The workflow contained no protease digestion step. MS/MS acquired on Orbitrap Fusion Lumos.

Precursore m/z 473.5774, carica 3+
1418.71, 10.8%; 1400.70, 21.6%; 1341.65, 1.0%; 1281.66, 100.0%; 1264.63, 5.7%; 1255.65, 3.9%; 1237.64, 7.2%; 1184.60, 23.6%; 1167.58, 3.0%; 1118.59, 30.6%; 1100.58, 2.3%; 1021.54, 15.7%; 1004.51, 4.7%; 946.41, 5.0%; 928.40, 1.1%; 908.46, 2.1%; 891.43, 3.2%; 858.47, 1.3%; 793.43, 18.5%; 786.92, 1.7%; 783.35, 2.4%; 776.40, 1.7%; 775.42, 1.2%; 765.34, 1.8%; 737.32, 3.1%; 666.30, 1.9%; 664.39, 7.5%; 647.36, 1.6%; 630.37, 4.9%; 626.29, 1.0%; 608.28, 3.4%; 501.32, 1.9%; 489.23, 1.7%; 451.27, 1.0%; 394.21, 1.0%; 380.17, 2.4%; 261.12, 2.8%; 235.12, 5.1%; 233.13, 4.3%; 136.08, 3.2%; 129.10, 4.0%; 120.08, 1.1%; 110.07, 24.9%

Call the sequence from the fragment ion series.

With a charge of 3+, the precursor at m/z 473.5774 amounts to 1417.710 Da as a neutral molecule.

y series (read from the C-terminus; start 19.018, water plus a proton):
y? 451.27: +432.25 = an unread stretch
y? 664.39: +213.12 = a gap, perhaps G + R, or N + V
y? 793.43: +129.04 = E
y? 908.46: +115.03 = D
y? 1021.54: +113.08 = L/I
y? 1184.60: +163.06 = Y
y? 1281.66: +97.06 = P
Last y ion to MH+: 137.06 = H

Here is the b series, read from the N-terminus and starting from a proton (1.007):
b2 235.12: +234.11 = a gap, perhaps A + Y, or F + S, or H + P
b? 626.29: +391.17 = an unread stretch
b? 1237.64: +611.35 = an unread stretch
Subtracting water and the last b ion from MH+: 163.07 = Y

From b 1237.64, y 451.27 and the neutral mass: 269.19 = a gap, perhaps L/I + R

That gives HPYLDE<213.12><269.19>Y; these steps do not settle the rest. Read L as L or I.

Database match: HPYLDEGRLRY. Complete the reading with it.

Gap 213.12 -> GR (213.123)
Gap 269.19 -> LR (269.185)
Whole peptide: calculated 1417.710 Da, measured 1417.710.

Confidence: high
Annotation: 110.07: Imm-H, 136.08: Imm-Y, 233.13: int. PY-CO, 235.12: b2, 261.12: int. PY, 380.17: b3-H2O, 451.27: y3, 489.23: int. PYLD, 608.28: b5-H2O, 626.29: b5, 647.36: y5-NH3, 664.39: y5, 737.32: b6-H2O, 775.42: y6-H2O, 776.40: y6-NH3, 793.43: y6, 891.43: y7-NH3, 908.46: y7, 1004.51: y8-NH3, 1021.54: y8, 1167.58: y9-NH3, 1184.60: y9, 1237.64: b10, 1264.63: y10-NH3, 1281.66: y10, 1418.71: prec